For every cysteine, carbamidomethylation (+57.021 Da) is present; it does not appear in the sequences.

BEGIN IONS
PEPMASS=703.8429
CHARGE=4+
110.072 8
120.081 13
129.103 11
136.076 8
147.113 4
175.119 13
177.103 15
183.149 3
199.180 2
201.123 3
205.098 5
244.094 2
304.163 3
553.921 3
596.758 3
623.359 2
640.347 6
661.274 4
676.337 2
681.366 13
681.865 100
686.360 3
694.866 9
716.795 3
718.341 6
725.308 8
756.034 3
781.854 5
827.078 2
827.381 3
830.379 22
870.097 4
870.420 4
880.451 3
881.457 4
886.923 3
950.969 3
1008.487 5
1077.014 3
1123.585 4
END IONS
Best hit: GFENVIHDKLPLQESEEEEREER
Match confidence: 0.99
Other contenders: none found
Theoretical neutral mass: 2811.3311 Da | Bond coverage: 15 of 22 | From protein: Nuclear autoantigen Sp-100 (SP100, P23497) | Taxon: Homo sapiens | Observed mass: 2811.342 Da
Marked peaks:
- 175.12: y1
- 304.16: y2
- 718.34: y5
- 596.76: y9(2+)
- 661.27: y10(2+)
- 725.31: y11(2+)
- 781.85: y12(2+)
- 830.38: y13(2+)
- 553.92: y13(3+)
- 886.92: y14(2+)
- 950.97: y15(2+)
- 1008.49: y16(2+)
- 1077.01: y17(2+)
- 756.03: y18(3+)
- 827.08: y20(3+)
- 870.10: y21(3+)
- 205.10: b2
- 716.80: y11-17(2+)
- 177.10: a2
- 244.09: int(EN)
- 110.07: imm H
- 120.08: imm F

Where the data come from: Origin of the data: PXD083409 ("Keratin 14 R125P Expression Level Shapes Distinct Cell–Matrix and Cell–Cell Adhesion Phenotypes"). Organism(s): Homo sapiens. The sample: material: integrin adhesion complexes from keratinocytes; time: 72 h culture; extract: DTBP-crosslinked integrin adhesion complex isolation, in-gel trypsin digestion. The peptides result from digestion with trypsin. These spectra were measured on Q Exactive HF.